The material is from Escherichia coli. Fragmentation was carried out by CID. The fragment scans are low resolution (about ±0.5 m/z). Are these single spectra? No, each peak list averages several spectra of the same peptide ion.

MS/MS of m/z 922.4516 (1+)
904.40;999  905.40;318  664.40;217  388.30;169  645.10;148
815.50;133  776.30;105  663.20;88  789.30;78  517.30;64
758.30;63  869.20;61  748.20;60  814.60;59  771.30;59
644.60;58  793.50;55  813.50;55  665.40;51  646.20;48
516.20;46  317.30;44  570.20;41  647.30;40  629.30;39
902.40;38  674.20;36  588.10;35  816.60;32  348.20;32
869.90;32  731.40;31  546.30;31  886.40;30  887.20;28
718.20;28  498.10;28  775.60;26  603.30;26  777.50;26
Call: EEFEAGIK
ID confidence: confident, 99%
Also possible: n/a
Modified residues: none
Intensity explained: 51%
Protein match: NADH-quinone oxidoreductase subunit F (nuoF, P31979)
Order not fixed by the main ion series: F3-E4, A5-G6
Peak labels: 388.30 [y4+], 645.10 [b6-H2O+], 646.20 [b6-H2O+ isotope], 663.20 [b6+], 664.40 [y6+], 665.40 [y6+ isotope], 776.30 [b7+], 904.40 [parent-H2O+]